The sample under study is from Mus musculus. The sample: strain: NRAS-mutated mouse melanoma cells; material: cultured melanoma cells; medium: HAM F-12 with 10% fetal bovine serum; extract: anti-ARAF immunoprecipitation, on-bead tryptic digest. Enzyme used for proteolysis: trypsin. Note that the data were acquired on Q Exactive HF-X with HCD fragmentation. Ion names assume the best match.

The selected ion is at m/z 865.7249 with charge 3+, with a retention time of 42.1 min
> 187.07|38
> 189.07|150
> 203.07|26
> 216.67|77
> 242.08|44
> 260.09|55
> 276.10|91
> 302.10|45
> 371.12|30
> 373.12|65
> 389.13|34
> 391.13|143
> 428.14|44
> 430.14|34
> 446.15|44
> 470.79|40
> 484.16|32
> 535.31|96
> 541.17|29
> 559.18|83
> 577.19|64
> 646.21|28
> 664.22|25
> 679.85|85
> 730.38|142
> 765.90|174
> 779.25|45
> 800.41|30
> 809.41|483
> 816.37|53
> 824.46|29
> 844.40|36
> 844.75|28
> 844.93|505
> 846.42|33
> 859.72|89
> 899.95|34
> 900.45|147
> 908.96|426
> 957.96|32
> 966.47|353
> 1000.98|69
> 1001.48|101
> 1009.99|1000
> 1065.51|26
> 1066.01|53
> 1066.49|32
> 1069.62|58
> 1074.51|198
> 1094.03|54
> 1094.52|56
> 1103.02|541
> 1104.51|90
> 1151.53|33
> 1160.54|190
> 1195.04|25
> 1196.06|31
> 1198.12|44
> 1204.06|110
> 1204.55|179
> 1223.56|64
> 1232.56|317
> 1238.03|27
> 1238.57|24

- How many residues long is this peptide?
  Residues: 25.

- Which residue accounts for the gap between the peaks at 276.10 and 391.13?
  The gap equals 115.03 and corresponds to aspartate (D), which has a residue mass of 115.03.

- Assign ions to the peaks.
  - y8^2, 470.79
- y9 +E, 1069.62
- y9^2, 535.31
- y12^2 +SSD, 679.85
- y13^2 +T, 730.38
- y14^2 +A, 765.90
- y15^2 +S, 809.41
- y16^2 +A, 844.93
- y17^2 +Q, 908.96
- y18^2 +D, 966.47
- y19^2 +S, 1009.99
- y20^2 +E, 1074.51
- y21^2 +G, 1103.02
- y22^2 +D, 1160.54
- y23^2 +S, 1204.06
- y24^2 +G, 1232.56
- b2 +MG, 189.07
- b3 +S, 276.10
- b4 +D, 391.13
- b6 +GE, 577.19
- b7 +S, 664.22
- b8 +D, 779.25
- y15-H2O^2, 800.41
- y17-H2O^2, 899.95
- y17-NH3^2, 900.45
- y18-NH3^2, 957.96
- y19-H2O^2, 1000.98
- y19-NH3^2, 1001.48
- y20-H2O^2, 1065.51
- y21-NH3^2, 1094.52
- y22-H2O^2, 1151.53
- y23-H2O^2, 1195.04
- y24-H2O^2, 1223.56
- b4-H2O, 373.12
- b5-H2O, 430.14
- b6-H2O, 559.18
- b7-H2O, 646.21
- precursor-H2O^3, 859.72
- int GE, 187.07
- int SD, 203.07
- int GSD-H2O, 242.08
- int GSD, 260.09
- int DGE, 302.10
- int SDGE, 389.13
- y20-H2O^2 isotope, 1066.01
- y23^2 isotope, 1204.55

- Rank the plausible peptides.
  1) MGSDGESDQASATSSDEVQSPVRVR (confident, 99%)

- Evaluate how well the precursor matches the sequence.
  That is an error of +0.5 ppm, since the calculated m/z is 865.7244.